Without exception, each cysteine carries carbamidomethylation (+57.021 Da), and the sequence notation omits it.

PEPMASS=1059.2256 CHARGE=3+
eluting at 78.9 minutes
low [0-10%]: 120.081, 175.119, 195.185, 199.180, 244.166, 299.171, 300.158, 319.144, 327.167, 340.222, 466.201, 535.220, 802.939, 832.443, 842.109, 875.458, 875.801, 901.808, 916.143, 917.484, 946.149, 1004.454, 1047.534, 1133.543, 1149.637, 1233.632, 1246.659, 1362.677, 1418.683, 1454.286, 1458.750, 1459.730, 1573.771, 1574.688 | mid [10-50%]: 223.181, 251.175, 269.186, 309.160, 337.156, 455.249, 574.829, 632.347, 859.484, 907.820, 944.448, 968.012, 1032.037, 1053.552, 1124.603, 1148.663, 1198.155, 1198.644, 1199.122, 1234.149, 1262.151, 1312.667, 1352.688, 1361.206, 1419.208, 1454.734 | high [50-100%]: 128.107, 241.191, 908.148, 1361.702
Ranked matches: {"[+42.0106]-LLADPTGAFGKETDLLLDDSLVSIFGNRR": "85%"}
PTMs: acetylation on the N-terminus
Molecular formula: C141H227N37O46
Precursor mass error: -0.4 ppm
Matched intensity: 58%
Bonds covered: 14 of 28
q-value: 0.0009
Source protein: Peroxiredoxin-5, mitochondrial (PRDX5, P30044)
Residues: 149-177
Taxon: Homo sapiens
Order not fixed by the main ion series: L1-L2, G10-K11, E12-D14, L16-D18, S20-R28
Interpreted peaks: 175.119 is y1+ | 1148.663 is y10+ | 574.829 is y10++ | 632.347 is y11++ | 802.939 is y14++ | 859.484 is y15++ | 1032.037 is y18++ | 1124.603 is y20++ | 1198.155 is y21++ | 1233.632 is y22++ | 1262.151 is y23++ | 1312.667 is y24++ | 1361.206 is y25++ | 946.149 is y26+++ | 269.186 is b2+ | 340.222 is b3+ | 455.249 is b4+ | 832.443 is y7-NH3+ | 1246.659 is y11-NH3+ | 1361.702 is y12-NH3+ | 1352.688 is y25-NH3++ | 251.175 is b2-H2O+ | 1199.122 is b23-NH3++ | 128.107 is a1+ | 241.191 is a2+ | 1053.552 is precursor-NH3+++ | 327.167 is int. PTGA | 120.081 is imm. F

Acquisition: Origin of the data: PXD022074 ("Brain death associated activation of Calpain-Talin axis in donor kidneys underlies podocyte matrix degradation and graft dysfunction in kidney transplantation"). organism=Homo sapiens. The proteins underwent trypsin digestion. MS/MS acquired on Q Exactive HF.